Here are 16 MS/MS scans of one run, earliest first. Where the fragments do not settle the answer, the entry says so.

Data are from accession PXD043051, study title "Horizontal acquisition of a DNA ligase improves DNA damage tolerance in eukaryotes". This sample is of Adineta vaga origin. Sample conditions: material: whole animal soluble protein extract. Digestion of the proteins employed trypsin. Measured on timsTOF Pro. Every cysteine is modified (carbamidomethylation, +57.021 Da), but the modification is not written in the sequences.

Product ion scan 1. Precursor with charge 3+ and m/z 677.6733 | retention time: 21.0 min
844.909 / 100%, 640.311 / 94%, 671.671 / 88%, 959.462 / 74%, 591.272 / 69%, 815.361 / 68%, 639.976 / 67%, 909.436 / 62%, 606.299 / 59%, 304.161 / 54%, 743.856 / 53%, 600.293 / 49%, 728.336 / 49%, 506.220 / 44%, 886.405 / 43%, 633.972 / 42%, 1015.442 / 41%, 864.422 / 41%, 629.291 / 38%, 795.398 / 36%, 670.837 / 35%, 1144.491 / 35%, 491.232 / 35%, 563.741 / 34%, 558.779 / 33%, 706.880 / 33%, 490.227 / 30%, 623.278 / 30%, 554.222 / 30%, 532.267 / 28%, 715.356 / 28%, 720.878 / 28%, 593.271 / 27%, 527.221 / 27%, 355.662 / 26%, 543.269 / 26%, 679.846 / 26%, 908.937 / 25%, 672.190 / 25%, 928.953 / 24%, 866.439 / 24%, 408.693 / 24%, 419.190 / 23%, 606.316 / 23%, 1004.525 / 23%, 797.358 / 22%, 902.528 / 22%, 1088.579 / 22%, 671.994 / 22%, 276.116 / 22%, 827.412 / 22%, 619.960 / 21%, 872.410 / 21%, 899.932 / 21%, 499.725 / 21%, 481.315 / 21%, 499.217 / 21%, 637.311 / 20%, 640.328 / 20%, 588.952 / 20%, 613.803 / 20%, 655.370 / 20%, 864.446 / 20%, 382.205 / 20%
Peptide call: LVQTTNKLDEASHTADER isolated at M+3
Match confidence: 0.75
Also possible: LVQTTN(+0.98)KLDEASHTADER isolated at M+2 (confidence 0.10); something unlisted (confidence 0.15)
Annotation for the first candidate: 304.161 is y2 | 419.190 is y3 | 490.227 is y4 | 591.272 is y5 | 728.336 is y6 | 815.361 is y7 | 886.405 is y8 | 1015.442 is y9 | 355.662 is y6-H2O++ | 797.358 is y7-H2O | 499.217 is y9-H2O++ | 640.328 is b6-NH3

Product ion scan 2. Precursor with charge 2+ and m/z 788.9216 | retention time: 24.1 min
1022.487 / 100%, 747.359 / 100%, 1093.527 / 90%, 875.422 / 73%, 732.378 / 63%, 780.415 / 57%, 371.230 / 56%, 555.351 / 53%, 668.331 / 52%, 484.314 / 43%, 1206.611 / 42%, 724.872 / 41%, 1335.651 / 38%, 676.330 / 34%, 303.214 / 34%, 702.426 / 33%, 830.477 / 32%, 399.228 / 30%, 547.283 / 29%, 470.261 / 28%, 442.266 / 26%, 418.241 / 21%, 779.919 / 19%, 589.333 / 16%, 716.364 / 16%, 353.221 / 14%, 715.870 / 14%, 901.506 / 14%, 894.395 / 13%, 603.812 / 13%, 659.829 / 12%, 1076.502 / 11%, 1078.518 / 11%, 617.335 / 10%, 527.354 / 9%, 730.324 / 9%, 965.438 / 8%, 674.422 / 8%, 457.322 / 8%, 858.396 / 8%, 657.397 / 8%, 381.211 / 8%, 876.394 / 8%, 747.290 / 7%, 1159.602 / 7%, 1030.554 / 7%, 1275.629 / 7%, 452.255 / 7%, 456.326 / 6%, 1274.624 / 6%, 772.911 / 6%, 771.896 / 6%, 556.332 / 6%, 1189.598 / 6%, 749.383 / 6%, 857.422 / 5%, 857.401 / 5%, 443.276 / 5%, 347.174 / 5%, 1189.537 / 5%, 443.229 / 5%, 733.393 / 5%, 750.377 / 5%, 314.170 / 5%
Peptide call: no reliable match

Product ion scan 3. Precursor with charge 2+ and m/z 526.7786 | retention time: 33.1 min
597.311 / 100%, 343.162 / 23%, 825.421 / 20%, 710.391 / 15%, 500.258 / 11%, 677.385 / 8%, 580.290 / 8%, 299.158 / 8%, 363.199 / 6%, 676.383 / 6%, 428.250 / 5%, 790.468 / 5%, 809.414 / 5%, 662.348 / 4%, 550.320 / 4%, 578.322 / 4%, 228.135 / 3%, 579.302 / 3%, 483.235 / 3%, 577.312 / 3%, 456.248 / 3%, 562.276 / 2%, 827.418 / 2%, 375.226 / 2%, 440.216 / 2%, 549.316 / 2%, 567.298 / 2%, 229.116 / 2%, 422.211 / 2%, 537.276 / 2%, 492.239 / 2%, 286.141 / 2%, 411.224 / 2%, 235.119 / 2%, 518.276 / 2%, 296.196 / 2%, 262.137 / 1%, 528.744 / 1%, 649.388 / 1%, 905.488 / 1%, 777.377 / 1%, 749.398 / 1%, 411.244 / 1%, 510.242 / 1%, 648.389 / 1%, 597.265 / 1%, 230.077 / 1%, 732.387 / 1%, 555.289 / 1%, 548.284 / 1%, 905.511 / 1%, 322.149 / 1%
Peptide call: GGLDIPHSTR
Match confidence: 0.99
Formula: C44H73N15O15
Intensity explained: 73%
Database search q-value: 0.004
Peptide ends: one end was not made by the enzyme
Annotation: 363.199 is y3 | 500.258 is y4 | 597.311 is y5 | 299.158 is y5++ | 710.391 is y6 | 825.421 is y7 | 228.135 is b3 | 343.162 is b4 | 456.248 is b5 | 483.235 is y4-NH3 | 579.302 is y5-H2O | 580.290 is y5-NH3 | 428.250 is a5 | 229.116 is LD internal | 235.119 is PH internal | 286.141 is GLD internal | 322.149 is PHS internal

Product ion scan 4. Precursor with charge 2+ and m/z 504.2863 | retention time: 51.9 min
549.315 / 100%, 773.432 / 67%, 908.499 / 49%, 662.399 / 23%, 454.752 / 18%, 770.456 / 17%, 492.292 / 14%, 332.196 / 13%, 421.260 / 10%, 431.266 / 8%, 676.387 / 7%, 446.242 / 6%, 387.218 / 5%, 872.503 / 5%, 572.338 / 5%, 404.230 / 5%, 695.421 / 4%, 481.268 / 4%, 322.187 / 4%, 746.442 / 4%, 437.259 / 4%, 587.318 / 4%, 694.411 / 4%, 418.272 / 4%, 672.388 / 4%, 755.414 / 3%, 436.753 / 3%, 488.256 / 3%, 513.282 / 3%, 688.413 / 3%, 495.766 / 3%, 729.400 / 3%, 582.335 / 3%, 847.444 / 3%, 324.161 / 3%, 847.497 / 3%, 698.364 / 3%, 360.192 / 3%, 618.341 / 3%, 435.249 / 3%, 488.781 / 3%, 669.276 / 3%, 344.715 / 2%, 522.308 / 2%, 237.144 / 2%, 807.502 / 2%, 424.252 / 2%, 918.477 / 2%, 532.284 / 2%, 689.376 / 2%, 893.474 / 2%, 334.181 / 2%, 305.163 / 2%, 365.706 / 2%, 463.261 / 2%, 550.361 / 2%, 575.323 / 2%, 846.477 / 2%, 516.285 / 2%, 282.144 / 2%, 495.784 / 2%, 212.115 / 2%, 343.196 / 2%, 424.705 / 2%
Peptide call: VYT(-18.01)IGAVFR
Match confidence: 0.90
Formula: C49H74N12O11
Intensity explained: 50%
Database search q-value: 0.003
Annotation: 322.187 is y2 | 421.260 is y3 | 492.292 is y4 | 549.315 is y5 | 662.399 is y6 | 908.499 is y8 | 454.752 is y8++ | 516.285 is b5 | 587.318 is b6 | 305.163 is y2-NH3 | 404.230 is y3-NH3 | 532.284 is y5-NH3 | 446.242 is y8-NH3++ | 360.192 is YT(-18.01)I internal

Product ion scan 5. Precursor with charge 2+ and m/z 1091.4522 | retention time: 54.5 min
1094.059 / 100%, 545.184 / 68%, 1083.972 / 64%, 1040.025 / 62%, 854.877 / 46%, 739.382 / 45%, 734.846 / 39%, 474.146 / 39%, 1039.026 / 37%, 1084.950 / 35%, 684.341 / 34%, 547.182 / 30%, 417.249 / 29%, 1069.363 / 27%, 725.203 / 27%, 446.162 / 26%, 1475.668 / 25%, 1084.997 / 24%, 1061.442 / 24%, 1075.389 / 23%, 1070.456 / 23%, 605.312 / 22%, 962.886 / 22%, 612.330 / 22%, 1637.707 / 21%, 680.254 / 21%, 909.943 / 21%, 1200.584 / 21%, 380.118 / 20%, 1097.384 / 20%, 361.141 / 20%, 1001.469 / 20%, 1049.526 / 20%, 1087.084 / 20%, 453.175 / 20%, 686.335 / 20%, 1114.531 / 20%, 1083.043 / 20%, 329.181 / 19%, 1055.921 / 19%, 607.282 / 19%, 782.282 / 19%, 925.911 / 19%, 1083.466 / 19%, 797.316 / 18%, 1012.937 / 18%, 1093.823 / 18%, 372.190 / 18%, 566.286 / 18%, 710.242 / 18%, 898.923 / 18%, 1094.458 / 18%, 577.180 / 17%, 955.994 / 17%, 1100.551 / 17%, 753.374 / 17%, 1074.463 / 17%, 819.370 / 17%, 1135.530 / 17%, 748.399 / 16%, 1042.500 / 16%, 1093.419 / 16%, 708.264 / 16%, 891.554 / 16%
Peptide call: CAQ(-17.03)MAYCNSSWTQGHIER
Match confidence: 0.40
Also possible: something unlisted (confidence 0.60)
Annotation: 417.249 is y3 | 739.382 is y6 | 1200.584 is y10 | 1637.707 is y13 | 819.370 is y13++ | 854.877 is y14++ | 474.146 is b4 | 545.184 is b5 | 1069.363 is b9

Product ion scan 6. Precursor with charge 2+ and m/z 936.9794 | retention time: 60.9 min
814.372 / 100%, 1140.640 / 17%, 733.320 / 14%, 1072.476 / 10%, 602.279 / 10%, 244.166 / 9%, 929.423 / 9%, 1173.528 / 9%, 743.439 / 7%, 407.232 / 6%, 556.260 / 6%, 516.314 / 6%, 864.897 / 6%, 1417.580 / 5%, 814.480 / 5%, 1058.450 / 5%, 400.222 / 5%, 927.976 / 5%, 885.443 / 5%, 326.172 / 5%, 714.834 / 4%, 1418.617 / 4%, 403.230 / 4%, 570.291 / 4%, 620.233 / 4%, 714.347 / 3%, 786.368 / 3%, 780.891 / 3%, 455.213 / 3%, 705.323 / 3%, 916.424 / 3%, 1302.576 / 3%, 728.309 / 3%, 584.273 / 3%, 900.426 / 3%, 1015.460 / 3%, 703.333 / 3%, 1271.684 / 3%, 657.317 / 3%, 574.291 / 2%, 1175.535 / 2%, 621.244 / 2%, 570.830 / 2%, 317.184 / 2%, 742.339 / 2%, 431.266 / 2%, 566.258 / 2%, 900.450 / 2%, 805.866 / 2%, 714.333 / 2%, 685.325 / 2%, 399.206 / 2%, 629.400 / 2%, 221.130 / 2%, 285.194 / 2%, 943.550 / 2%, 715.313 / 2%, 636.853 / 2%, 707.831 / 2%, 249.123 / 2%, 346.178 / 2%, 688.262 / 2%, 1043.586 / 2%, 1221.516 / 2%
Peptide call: unknown

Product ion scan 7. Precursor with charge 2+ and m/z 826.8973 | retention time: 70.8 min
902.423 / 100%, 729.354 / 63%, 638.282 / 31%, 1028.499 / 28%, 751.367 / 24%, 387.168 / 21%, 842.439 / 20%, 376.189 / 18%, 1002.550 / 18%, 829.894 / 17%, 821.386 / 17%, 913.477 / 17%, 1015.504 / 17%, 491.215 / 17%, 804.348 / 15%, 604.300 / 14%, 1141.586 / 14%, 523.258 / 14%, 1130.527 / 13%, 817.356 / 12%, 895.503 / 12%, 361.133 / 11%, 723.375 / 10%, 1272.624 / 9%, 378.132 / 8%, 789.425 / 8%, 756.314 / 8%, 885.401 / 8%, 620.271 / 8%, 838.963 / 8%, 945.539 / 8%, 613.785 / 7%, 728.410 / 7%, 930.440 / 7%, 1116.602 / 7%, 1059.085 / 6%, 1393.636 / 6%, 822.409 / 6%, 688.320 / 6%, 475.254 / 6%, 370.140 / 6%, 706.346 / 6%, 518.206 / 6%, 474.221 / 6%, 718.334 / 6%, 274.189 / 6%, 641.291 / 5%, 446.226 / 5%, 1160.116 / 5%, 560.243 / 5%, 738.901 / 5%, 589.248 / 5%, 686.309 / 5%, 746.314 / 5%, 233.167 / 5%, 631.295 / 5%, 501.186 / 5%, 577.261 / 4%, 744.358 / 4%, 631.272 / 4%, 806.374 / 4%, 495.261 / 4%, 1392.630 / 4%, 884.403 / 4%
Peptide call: FLDFDIPSNENVDK
Match confidence: 0.99
Formula: C74H109N17O26
Intensity explained: 43%
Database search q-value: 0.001
Peptide ends: one end was not made by the enzyme
Annotation: 475.254 is y4 | 604.300 is y5 | 718.334 is y6 | 902.423 is y8 | 1015.504 is y9 | 1130.527 is y10 | 1392.630 is y12 | 376.189 is b3 | 523.258 is b4 | 638.282 is b5 | 751.367 is b6 | 884.403 is y8-H2O | 885.401 is y8-NH3 | 744.358 is y13-H2O++ | 620.271 is b5-H2O | 233.167 is a2 | 495.261 is a4 | 723.375 is a6 | 378.132 is DFD internal | 491.215 is LDFD internal | 641.291 is PSNENV internal | 1393.636 is y12 isotope

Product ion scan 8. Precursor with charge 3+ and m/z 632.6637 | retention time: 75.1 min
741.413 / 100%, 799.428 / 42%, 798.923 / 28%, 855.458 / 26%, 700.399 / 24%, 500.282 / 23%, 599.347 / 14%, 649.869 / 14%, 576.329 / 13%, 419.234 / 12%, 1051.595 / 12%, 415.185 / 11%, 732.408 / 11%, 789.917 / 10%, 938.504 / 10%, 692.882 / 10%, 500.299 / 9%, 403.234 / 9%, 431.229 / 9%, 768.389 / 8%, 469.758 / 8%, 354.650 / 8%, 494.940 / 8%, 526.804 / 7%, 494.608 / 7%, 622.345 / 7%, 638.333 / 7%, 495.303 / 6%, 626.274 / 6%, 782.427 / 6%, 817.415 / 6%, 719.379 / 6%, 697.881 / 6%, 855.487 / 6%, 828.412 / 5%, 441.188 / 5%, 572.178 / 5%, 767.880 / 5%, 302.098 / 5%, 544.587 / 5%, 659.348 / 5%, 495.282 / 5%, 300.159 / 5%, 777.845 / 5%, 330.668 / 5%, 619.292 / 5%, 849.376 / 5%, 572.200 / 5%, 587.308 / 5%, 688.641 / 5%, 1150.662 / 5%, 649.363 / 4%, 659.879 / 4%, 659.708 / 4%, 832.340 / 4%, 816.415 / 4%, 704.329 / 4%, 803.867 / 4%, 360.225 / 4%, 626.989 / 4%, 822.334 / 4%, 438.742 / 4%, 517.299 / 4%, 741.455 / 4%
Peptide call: not identified

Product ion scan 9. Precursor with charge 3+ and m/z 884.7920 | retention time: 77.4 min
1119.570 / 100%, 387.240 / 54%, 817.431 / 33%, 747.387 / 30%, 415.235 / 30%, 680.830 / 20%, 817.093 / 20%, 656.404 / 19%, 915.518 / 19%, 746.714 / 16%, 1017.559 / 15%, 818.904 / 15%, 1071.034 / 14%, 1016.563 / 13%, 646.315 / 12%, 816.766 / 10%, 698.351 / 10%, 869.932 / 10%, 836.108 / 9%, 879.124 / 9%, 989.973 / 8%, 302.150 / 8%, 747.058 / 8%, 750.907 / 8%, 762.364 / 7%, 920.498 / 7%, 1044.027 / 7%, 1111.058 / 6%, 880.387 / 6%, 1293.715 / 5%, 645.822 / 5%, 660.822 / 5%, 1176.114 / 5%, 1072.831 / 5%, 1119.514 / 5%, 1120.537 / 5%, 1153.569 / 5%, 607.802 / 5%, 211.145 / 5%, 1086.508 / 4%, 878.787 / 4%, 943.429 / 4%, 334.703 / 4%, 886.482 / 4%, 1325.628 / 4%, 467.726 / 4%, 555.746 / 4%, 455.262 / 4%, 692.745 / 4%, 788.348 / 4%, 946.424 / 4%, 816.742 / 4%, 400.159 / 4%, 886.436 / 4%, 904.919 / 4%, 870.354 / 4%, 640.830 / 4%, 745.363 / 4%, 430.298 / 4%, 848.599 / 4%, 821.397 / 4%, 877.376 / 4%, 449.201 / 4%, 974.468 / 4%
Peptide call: unidentified

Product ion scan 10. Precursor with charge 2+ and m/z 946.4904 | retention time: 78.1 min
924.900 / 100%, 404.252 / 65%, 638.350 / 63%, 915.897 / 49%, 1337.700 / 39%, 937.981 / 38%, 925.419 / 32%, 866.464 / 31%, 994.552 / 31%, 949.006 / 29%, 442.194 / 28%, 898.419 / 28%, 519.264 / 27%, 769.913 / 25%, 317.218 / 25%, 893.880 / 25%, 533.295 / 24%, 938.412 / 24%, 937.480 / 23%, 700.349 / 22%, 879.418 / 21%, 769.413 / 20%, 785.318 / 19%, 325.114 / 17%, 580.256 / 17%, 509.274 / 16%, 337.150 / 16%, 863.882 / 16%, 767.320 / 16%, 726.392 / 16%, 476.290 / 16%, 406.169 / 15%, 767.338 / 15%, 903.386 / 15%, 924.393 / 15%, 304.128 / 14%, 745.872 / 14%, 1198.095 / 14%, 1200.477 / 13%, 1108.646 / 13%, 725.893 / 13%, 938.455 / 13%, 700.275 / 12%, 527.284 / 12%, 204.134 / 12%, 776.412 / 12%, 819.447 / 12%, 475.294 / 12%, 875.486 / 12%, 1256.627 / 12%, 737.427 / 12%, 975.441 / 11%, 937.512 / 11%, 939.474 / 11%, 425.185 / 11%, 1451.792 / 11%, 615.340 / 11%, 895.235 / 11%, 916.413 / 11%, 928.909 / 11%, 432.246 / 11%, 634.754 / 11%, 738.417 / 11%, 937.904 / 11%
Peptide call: DGT(-18.01)VSLDDLKEVYASLGK
Match confidence: 0.55
Also possible: D(-18.01)GTVSLDDLKEVYASLGK (confidence 0.30)
Annotation for the first candidate: 204.134 is y2 | 317.218 is y3 | 404.252 is y4 | 475.294 is y5 | 638.350 is y6 | 737.427 is y7 | 866.464 is y8 | 994.552 is y9 | 1337.700 is y12 | 725.893 is y13++ | 769.413 is y14++ | 442.194 is b5 | 898.419 is b9 | 337.150 is b4-H2O | 767.320 is b8-H2O | 700.349 is b13-H2O++ | 937.480 is precursor-H2O++ | 937.981 is precursor-NH3++ | 726.392 is y13++ isotope | 769.913 is y14++ isotope

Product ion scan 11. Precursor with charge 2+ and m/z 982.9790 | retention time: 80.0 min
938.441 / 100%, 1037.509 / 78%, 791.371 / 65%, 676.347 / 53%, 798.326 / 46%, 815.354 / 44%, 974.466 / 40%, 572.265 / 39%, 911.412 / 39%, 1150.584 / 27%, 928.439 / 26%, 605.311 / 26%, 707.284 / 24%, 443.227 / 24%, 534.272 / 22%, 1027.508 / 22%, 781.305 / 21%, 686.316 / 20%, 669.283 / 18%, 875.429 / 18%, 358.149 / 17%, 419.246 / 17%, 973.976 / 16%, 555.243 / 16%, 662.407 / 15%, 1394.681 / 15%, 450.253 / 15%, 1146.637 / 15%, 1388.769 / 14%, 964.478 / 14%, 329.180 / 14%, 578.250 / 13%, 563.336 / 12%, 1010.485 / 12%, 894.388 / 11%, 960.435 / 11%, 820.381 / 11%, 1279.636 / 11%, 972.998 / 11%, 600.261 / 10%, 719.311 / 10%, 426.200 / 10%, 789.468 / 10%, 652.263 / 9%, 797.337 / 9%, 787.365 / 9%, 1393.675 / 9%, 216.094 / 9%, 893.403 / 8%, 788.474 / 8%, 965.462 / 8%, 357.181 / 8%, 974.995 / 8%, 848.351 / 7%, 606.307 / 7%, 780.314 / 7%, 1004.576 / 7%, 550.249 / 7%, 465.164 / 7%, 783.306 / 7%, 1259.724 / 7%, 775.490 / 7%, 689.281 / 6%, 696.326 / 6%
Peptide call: unknown

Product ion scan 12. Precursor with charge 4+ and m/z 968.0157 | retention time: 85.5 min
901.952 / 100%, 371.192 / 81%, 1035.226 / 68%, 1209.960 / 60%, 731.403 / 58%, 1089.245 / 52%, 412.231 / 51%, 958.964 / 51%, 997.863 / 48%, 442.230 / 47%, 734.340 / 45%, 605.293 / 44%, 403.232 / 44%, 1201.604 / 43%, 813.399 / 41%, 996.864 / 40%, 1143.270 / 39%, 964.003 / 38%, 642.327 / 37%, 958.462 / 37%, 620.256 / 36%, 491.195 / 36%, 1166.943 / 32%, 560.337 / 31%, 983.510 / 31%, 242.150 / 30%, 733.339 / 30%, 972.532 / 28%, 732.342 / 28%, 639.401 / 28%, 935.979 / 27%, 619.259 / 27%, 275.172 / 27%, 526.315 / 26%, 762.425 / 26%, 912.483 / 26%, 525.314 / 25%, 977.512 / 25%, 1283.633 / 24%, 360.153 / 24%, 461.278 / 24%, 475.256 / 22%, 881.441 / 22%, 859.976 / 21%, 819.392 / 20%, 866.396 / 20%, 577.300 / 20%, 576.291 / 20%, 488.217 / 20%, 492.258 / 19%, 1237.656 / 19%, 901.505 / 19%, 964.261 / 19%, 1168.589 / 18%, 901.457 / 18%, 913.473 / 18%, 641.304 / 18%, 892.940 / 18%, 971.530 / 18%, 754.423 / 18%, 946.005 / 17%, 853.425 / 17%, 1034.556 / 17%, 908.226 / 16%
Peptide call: none found

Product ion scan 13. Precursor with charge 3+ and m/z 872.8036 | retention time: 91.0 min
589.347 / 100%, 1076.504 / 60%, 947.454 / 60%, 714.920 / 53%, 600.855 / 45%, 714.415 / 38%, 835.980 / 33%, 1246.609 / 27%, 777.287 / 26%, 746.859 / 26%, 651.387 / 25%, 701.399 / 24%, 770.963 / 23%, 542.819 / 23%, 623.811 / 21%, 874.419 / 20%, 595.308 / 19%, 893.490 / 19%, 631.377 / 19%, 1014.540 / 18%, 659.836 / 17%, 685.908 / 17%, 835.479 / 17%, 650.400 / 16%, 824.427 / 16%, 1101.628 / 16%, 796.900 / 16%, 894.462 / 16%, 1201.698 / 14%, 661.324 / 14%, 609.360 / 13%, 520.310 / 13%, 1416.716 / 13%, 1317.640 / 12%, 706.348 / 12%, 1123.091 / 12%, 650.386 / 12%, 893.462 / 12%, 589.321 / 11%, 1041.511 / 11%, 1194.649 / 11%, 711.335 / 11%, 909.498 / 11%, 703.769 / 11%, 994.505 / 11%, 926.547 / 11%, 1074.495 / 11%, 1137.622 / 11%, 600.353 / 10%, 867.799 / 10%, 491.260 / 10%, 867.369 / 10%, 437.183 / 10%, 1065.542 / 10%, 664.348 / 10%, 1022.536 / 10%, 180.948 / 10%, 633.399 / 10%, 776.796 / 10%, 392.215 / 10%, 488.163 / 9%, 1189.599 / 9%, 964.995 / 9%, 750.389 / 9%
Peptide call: TKFNPLLTSVVVAGLEN(+0.98)NEPFLGR
Match confidence: 0.45
Also possible: TKFNPLLTSVVVAGLENN(+0.98)EPFLGR (confidence 0.45)
Annotation for the first candidate: 589.347 is y5 | 947.454 is y8 | 1076.504 is y9 | 1189.599 is y10 | 1246.609 is y11 | 623.811 is y11++ | 1317.640 is y12 | 1416.716 is y13 | 491.260 is b4 | 701.399 is b6 | 1101.628 is b10 | 600.855 is b11++ | 650.386 is b12++ | 685.908 is b13++ | 714.415 is b14++ | 770.963 is b15++ | 835.479 is b16++ | 1014.540 is b19++ | 893.462 is y17-NH3++ | 488.163 is EN(+0.98)NE internal | 714.920 is b14++ isotope | 835.980 is b16++ isotope

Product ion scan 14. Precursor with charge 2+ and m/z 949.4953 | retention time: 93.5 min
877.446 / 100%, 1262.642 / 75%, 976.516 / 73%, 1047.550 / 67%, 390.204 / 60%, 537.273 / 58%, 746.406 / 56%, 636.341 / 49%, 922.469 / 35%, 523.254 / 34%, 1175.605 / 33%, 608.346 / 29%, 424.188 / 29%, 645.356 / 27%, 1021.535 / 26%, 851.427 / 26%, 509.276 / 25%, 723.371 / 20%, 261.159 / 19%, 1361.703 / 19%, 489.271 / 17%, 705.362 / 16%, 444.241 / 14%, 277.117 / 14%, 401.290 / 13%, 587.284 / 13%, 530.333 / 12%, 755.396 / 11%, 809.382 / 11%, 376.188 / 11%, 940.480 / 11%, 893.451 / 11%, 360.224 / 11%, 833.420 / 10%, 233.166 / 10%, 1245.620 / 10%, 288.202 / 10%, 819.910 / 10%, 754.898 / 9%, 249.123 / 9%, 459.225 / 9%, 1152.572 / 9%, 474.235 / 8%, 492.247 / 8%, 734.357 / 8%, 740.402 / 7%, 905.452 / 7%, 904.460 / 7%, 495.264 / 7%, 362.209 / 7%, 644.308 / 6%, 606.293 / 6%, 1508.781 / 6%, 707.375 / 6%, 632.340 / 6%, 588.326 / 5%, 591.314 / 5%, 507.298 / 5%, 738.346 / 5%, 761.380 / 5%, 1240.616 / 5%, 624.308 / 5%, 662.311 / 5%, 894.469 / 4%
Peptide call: IFEFVSQAVM(+15.99)TPELIR isolated at M+2
Match confidence: 0.80
Also possible: IFEFVSQAVMTP(+15.99)ELIR isolated at M+2 (confidence 0.10)
Annotation for the first candidate: 288.202 is y2 | 401.290 is y3 | 530.333 is y4 | 261.159 is b2 | 390.204 is b3 | 537.273 is b4 | 636.341 is b5 | 723.371 is b6 | 851.427 is b7 | 922.469 is b8 | 1021.535 is b9 | 705.362 is b6-H2O | 833.420 is b7-H2O | 904.460 is b8-H2O | 905.452 is b8-NH3 | 233.166 is a2 | 362.209 is a3 | 509.276 is a4 | 608.346 is a5 | 894.469 is a8 | 376.188 is EFV internal | 424.188 is FEF internal | 523.254 is FEFV internal

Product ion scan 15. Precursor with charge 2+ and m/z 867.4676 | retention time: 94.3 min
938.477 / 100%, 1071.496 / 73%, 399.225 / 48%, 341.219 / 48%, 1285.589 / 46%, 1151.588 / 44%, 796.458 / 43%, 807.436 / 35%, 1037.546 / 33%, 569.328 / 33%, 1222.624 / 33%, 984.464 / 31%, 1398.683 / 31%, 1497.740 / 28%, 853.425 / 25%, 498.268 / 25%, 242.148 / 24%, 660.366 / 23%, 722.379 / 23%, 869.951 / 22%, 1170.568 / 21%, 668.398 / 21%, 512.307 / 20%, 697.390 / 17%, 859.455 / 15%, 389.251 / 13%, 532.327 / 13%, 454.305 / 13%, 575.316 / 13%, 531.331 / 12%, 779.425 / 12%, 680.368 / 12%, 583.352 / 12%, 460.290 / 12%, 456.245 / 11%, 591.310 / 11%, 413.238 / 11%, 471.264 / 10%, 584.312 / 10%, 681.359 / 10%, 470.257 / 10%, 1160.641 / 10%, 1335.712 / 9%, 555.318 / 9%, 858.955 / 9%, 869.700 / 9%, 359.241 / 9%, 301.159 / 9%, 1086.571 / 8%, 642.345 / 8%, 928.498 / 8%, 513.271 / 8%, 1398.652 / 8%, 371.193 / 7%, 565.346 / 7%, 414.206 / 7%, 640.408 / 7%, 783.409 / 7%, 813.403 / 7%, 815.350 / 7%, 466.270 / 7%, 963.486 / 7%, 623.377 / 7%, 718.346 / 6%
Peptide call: unidentified

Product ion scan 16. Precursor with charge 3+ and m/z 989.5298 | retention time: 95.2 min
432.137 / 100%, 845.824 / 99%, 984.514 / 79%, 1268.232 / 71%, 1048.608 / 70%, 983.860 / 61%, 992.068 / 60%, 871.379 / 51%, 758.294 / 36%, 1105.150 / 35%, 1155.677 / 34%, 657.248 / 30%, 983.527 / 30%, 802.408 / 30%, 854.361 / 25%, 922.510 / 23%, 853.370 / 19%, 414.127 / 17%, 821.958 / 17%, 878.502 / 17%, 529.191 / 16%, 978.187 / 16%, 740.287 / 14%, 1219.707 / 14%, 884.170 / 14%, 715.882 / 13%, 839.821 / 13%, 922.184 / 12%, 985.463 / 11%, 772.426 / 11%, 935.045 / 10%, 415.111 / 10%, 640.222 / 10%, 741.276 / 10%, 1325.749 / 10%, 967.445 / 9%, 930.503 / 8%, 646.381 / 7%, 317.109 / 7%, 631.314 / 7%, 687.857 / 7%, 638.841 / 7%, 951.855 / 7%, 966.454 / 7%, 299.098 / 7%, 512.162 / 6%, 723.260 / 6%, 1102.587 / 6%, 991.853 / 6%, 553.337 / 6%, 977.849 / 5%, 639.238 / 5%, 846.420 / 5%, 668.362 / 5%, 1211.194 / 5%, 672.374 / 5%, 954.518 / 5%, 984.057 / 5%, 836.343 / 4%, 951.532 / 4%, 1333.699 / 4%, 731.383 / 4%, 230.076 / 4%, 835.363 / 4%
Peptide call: DSNDPQTLINLIVLSQLTGK(+14.02)PTEVSNR
Match confidence: 0.65
Also possible: something unlisted (confidence 0.35)
Annotation: 802.408 is y7 | 1102.587 is y10 | 672.374 is y12++ | 715.882 is y13++ | 772.426 is y14++ | 821.958 is y15++ | 878.502 is y16++ | 935.045 is y17++ | 992.068 is y18++ | 1048.608 is y19++ | 1105.150 is y20++ | 1155.677 is y21++ | 1219.707 is y22++ | 1268.232 is y23++ | 1325.749 is y24++ | 884.170 is y24+++ | 922.184 is y25+++ | 317.109 is b3 | 432.137 is b4 | 529.191 is b5 | 657.248 is b6 | 758.294 is b7 | 871.379 is b8 | 984.514 is y9-NH3 | 1211.194 is y22-NH3++ | 299.098 is b3-H2O | 414.127 is b4-H2O | 415.111 is b4-NH3 | 512.162 is b5-NH3 | 639.238 is b6-H2O | 640.222 is b6-NH3 | 740.287 is b7-H2O | 741.276 is b7-NH3 | 853.370 is b8-H2O | 854.361 is b8-NH3 | 966.454 is b9-H2O | 967.445 is b9-NH3 | 983.527 is precursor-H2O+++ | 983.860 is precursor-NH3+++ | 230.076 is ND internal | 553.337 is PQTLI internal